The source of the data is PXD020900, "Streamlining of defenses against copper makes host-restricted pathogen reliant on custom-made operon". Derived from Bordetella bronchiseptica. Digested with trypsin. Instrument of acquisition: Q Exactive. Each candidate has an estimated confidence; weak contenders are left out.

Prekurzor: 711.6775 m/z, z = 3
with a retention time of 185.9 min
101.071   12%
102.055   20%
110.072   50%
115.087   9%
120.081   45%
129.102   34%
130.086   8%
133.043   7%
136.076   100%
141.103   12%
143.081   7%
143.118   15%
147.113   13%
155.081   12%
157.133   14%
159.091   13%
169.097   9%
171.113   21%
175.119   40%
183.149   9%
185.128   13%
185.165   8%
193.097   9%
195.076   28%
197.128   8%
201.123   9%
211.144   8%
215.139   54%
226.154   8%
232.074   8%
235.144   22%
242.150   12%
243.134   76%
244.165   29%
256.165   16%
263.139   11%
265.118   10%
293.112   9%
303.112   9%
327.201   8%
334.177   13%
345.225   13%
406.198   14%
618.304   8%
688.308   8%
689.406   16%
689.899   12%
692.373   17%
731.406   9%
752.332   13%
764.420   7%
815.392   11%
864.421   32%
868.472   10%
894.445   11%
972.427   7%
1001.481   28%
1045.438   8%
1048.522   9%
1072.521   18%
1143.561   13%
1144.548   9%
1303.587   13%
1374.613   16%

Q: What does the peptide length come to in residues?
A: It has 19 residues.

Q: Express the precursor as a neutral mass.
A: Neutral mass: 2132.011 Da; formula: (m/z − 1.00728) × 3.

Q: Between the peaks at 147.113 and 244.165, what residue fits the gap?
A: The gap is 97.052, which matches proline (P), residue mass 97.053.

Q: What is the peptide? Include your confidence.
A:
#1 IGYHFLYPGIGYGGSC[+57.0215]FPK, confident, 99%

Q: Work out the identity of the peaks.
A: [(110.07, "imm(H)"), (120.08, "imm(F)"), (129.10, "y1-H2O"), (130.09, "y1-NH3"), (133.04, "imm(C(cam))"), (136.08, "imm(Y)"), (143.12, "a2"), (147.11, "y1"), (171.11, "b2"), (226.15, "y2-H2O"), (244.17, "y2"), (334.18, "b3"), (618.30, "b5"), (752.33, "y7"), (894.45, "b7"), (972.43, "y9"), (1001.48, "y18-H2O²⁺"), (1048.52, "b9")]

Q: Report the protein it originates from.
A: UDP-glucose 6-dehydrogenase (L490_4637, A0ABR4RM55), residues 251 to 269.

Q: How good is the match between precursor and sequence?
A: Theory gives m/z 711.6803; the error is then -3.9 ppm.

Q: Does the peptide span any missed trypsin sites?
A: No.